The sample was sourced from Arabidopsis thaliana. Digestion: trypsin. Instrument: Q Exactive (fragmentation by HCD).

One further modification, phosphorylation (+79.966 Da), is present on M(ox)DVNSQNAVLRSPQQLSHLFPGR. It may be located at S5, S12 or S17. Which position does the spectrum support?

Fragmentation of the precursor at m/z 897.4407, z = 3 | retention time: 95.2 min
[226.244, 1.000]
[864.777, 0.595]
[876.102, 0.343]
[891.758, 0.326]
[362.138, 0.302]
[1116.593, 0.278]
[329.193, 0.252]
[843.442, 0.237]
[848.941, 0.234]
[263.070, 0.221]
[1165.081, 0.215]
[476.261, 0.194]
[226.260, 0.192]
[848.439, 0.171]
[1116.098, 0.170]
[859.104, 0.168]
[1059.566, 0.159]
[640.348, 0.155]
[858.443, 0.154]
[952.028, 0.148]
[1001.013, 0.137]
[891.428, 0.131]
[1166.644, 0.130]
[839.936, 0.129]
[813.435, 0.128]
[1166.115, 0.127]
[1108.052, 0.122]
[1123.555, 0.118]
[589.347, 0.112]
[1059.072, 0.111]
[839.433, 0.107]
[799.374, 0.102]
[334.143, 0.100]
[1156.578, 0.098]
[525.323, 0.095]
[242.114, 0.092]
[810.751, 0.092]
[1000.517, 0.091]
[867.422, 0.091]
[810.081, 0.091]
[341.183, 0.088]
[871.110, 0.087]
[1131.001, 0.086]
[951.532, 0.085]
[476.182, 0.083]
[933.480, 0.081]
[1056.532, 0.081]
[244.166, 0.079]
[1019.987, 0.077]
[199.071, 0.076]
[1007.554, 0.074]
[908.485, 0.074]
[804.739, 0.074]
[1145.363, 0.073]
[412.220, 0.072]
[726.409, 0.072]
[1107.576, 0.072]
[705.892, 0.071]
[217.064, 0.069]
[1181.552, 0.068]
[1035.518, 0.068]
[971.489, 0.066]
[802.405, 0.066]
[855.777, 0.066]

With the modification at S12, the peptide reads M(ox)DVNSQNAVLRS(ph)PQQLSHLFPGR. The signal assigned to y11++ at 640.348 and y7 at 813.435 is compatible with S12 and not with S17. Ion evidence (y14++ at 858.443 and y17++ at 1000.517) fits S12, not S5.

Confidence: good
Fragment assignments: 199.071 [b2-CH4SO] | 263.070 [b2] | 329.193 [y3] | 334.143 [a3] | 362.138 [b3] | 476.182 [b4] | 476.261 [y4] | 589.347 [y5] | 640.348 [y11++] | 726.409 [y6] | 810.081 [y21+++] | 813.435 [y7] | 858.443 [y14++] | 864.777 [prec-H3PO4+++] | 876.102 [prec-CH4SO+++] | 891.428 [prec-H2O+++] | 891.758 [prec-NH3+++] | 951.532 [y17-H3PO4++] | 952.028 [y17-H3PO4++ M+1] | 1000.517 [y17++] | 1001.013 [y17++ M+1] | 1059.072 [y19-H3PO4++] | 1059.566 [y19-H3PO4++ M+1] | 1108.052 [y19++] | 1116.098 [y20-H3PO4++] | 1116.593 [y20-H3PO4++ M+1] | 1156.578 [y20-NH3++] | 1165.081 [y20++] | 1181.552 [b20++]